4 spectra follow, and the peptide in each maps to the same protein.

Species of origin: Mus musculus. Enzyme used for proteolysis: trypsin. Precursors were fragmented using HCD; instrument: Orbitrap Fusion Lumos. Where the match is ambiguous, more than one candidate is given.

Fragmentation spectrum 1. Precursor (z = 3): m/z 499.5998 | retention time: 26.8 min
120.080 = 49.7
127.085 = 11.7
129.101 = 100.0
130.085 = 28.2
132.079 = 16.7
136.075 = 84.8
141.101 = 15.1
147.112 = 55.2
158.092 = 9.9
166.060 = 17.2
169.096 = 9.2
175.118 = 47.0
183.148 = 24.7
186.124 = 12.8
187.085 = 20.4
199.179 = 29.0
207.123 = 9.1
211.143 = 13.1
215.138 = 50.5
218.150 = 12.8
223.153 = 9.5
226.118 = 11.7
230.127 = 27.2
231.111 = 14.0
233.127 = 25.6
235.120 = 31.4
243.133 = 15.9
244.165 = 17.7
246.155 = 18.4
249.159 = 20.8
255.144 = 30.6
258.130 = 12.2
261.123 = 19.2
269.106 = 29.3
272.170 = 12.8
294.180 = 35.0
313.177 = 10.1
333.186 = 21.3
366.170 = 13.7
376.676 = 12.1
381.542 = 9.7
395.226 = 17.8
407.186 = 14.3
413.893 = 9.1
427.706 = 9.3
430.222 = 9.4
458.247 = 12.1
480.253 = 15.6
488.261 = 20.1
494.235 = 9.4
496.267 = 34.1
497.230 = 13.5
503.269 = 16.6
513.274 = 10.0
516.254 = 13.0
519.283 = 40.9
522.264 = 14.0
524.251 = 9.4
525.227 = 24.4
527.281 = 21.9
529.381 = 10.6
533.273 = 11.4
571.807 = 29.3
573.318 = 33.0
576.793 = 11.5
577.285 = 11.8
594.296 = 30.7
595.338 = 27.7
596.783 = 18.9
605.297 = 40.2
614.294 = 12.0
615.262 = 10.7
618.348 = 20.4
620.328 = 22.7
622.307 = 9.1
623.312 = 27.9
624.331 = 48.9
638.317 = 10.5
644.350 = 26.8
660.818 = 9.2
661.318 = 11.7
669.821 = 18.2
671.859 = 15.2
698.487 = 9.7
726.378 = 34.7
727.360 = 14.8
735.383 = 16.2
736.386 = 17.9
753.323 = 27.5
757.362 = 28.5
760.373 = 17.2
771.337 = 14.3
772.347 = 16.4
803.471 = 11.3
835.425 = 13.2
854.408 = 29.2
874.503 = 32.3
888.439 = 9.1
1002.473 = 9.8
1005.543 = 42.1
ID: AWPHMAK(+57.02)VSVTGR, probability 90%
Fragment annotation:
175.12,y1
333.19,y3
519.28,y5
618.35,y6
803.47,y7
874.50,y8
1005.54,y9
503.27,y9++
571.81,y10++
381.54,y10+++
620.33,y11++
533.27,b9++
158.09,y1-NH3
524.25,b9-H2O++
230.13,a2

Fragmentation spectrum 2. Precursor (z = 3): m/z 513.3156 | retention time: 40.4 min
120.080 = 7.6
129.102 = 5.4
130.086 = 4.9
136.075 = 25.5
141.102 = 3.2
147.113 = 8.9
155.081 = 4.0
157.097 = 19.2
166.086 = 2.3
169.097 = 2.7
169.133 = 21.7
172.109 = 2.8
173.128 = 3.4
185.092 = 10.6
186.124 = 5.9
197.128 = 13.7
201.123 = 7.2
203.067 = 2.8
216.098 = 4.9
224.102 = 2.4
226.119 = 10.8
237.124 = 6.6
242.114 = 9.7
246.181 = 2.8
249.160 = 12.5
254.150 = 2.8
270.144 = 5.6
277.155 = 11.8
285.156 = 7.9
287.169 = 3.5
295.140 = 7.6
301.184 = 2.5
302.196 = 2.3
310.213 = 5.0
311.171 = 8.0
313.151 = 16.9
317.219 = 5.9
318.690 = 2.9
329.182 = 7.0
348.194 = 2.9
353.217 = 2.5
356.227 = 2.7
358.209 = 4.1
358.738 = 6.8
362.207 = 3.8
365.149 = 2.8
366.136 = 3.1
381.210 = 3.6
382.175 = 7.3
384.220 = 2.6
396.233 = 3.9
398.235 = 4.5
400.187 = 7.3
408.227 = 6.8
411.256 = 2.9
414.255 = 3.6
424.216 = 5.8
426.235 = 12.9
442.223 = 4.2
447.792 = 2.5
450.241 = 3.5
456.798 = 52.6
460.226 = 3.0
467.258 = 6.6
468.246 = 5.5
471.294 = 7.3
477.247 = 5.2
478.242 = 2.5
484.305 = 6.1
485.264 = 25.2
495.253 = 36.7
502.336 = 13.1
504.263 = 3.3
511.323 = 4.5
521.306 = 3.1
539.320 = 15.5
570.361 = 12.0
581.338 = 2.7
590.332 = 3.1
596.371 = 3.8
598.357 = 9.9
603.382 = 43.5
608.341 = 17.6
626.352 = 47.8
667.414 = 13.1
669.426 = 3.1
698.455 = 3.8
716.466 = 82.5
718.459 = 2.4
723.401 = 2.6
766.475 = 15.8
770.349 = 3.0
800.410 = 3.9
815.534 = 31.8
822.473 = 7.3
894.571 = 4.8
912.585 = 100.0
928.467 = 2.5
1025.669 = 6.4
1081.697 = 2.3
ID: SPGASLLPVLTK(+57.02)AVK, probability 90%
Fragment annotation:
147.11,y1
246.18,y2
317.22,y3
502.34,y4
603.38,y5
302.20,y5++
716.47,y6
358.74,y6++
815.53,y7
912.59,y8
456.80,y8++
1025.67,y9
484.31,y14+++
185.09,b2
242.11,b3
313.15,b4
400.19,b5
626.35,b7
723.40,b8
822.47,b9
129.10,y1-H2O
130.09,y1-NH3
698.46,y6-H2O
894.57,y8-H2O
447.79,y8-H2O++
224.10,b3-H2O
295.14,b4-H2O
382.18,b5-H2O
495.25,b6-H2O
608.34,b7-H2O
157.10,a2
285.16,a4
598.36,a7
155.08,internal-PG
169.13,internal-PV-CO
173.13,internal-SL-CO
197.13,internal-PV
201.12,internal-SL
216.10,internal-GAS
226.12,internal-PGA
287.17,internal-TK(+57.02)
310.21,internal-LPV
329.18,internal-GASL
356.23,internal-K(+57.02)AV
358.21,internal-TK(+57.02)A
426.24,internal-PGASL
471.29,internal-LTK(+57.02)A
539.32,internal-PGASLL
667.41,internal-PVLTK(+57.02)A

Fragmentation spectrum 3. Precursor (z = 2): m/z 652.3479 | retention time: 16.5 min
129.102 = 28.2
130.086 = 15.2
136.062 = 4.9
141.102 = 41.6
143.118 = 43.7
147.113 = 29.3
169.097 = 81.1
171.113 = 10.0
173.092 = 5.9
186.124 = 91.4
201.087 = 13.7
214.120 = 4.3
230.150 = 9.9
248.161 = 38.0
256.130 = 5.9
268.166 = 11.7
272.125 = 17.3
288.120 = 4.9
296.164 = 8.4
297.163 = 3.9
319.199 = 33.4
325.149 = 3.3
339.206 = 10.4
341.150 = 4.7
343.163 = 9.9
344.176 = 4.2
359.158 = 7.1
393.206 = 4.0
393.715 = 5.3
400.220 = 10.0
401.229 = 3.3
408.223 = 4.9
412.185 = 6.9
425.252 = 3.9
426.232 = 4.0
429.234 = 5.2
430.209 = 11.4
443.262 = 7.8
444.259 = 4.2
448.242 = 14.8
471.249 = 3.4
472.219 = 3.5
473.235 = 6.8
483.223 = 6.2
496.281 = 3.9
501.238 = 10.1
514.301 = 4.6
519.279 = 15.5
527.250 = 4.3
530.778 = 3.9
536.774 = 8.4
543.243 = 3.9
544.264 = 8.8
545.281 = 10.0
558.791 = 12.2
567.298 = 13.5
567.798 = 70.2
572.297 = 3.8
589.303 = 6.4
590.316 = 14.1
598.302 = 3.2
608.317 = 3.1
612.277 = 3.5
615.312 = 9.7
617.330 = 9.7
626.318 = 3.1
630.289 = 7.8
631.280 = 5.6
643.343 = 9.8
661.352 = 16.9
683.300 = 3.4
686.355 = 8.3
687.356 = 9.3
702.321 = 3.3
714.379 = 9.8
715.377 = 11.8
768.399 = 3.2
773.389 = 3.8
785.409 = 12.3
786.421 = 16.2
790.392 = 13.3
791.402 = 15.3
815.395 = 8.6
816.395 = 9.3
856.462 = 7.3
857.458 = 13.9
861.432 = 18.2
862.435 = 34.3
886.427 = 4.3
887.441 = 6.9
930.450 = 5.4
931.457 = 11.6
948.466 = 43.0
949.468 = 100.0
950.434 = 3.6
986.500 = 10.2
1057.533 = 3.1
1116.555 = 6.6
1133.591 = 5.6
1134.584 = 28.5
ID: AVK(+57.02)SAEAAAEATK, probability 90%
Fragment annotation:
147.11,y1
248.16,y2
319.20,y3
448.24,y4
519.28,y5
590.32,y6
661.35,y7
790.39,y8
861.43,y9
948.47,y10
1133.59,y11
567.30,y11++
171.11,b2
443.26,b4
514.30,b5
643.34,b6
714.38,b7
785.41,b8
856.46,b9
129.10,y1-H2O
130.09,y1-NH3
230.15,y2-H2O
930.45,y10-H2O
1116.56,y11-NH3
608.32,y12-NH3++
339.21,b3-NH3
425.25,b4-H2O
426.23,b4-NH3
626.32,b6-NH3
768.40,b8-NH3
143.12,a2
214.12,internal-AAA
272.13,internal-AEA
288.12,internal-SAE
343.16,internal-AEAA
359.16,internal-SAEA
473.24,internal-K(+57.02)SAE

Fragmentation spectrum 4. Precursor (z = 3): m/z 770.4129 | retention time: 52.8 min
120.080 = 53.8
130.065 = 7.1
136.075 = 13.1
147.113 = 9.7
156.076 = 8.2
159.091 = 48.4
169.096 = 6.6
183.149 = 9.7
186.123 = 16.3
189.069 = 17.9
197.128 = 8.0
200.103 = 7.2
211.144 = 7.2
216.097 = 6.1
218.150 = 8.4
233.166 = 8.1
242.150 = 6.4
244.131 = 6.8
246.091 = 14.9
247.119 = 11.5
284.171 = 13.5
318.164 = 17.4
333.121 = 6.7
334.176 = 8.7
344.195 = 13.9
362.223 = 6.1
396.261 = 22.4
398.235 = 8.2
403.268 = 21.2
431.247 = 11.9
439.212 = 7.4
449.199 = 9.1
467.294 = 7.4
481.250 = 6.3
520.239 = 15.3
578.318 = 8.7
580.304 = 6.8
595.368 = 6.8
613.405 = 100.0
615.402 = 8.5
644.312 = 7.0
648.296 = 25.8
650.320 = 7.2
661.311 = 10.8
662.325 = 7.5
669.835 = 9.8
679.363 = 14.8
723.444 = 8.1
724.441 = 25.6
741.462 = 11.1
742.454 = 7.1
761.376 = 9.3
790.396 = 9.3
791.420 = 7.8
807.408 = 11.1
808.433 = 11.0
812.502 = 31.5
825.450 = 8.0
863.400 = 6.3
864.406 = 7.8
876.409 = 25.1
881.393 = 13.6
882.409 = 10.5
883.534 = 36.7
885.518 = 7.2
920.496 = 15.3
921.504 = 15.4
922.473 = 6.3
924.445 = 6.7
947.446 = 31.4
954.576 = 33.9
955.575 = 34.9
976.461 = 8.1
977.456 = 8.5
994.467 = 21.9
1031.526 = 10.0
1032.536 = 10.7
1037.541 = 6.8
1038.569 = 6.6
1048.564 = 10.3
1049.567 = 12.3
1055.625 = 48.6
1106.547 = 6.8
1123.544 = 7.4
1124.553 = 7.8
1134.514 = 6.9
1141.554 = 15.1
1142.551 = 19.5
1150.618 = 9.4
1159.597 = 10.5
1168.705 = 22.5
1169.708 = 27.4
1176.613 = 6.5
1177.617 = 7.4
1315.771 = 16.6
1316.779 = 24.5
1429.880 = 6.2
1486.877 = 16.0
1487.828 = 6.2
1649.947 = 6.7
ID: MGGSSGALYGLFLTAAAQPLK(+57.02)AK, probability 90%
Fragment annotation:
147.11,y1
218.15,y2
403.27,y3
613.41,y5
741.46,y6
812.50,y7
883.53,y8
954.58,y9
1055.63,y10
1168.71,y11
1315.77,y12
189.07,b2
246.09,b3
333.12,b4
881.39,b10
994.47,b11
1141.55,b12
724.44,y6-NH3
398.24,y7-NH3++
976.46,b11-H2O
1123.54,b12-H2O
1037.54,b21-H2O++
216.10,internal-SGA
242.15,internal-GAL
244.13,internal-TAA
334.18,internal-LYG
396.26,internal-PLK(+57.02)
467.29,internal-PLK(+57.02)A
120.08,Imm-F
136.08,Imm-Y
955.58,y9 isotope
977.46,b11-H2O isotope
1124.55,b12-H2O isotope
1142.55,b12 isotope
1169.71,y11 isotope
1316.78,y12 isotope

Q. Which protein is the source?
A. Triokinase/FMN cyclase (Tkfc, Q8VC30).

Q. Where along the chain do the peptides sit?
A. AWPHMAKVSVTGR (335-347), MGGSSGALYGLFLTAAAQPLKAK (443-465), SPGASLLPVLTKAVK (511-525), AVKSAEAAAEATK (523-535).

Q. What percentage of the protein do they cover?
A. 61 of 578 amino acid residues (11%).